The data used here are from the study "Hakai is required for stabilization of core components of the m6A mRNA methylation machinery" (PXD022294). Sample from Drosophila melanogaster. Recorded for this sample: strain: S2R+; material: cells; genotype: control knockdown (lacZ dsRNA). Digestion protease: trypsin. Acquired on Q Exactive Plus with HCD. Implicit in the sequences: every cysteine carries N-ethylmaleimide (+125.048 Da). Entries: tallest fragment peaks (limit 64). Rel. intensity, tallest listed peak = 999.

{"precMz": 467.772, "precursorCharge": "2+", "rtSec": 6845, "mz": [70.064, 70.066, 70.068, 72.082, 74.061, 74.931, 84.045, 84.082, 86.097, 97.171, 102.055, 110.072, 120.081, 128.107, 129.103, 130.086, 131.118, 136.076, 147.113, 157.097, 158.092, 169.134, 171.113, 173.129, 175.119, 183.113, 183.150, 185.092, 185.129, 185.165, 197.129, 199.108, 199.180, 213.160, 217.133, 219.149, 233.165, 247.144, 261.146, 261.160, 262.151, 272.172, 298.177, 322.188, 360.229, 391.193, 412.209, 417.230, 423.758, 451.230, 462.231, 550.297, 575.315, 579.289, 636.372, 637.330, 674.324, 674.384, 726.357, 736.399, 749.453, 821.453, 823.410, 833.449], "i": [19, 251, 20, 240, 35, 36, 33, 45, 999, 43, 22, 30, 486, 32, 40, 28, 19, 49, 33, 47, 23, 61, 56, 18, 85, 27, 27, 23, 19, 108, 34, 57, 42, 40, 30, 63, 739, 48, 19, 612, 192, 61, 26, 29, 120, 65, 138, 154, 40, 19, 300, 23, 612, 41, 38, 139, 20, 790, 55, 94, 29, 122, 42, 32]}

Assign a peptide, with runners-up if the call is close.
LFVLAESR, probability 99%

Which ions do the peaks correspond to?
[(175.119, "y1 +R"), (262.151, "y2 +S"), (391.193, "y3 +E"), (462.231, "y4 +A"), (575.315, "y5 +L"), (674.384, "y6 +V"), (821.453, "y7 +F"), (261.160, "b2 +LF"), (360.229, "b3 +V"), (158.092, "y1-NH3"), (233.165, "a2"), (185.129, "LA internal"), (185.165, "VL-CO internal"), (213.160, "VL internal"), (219.149, "FV-CO internal"), (247.144, "FV internal"), (72.082, "imm(V)"), (84.045, "imm(E-H2O)"), (86.097, "imm(L/I)"), (102.055, "imm(E)"), (120.081, "imm(F)")]

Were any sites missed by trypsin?
No.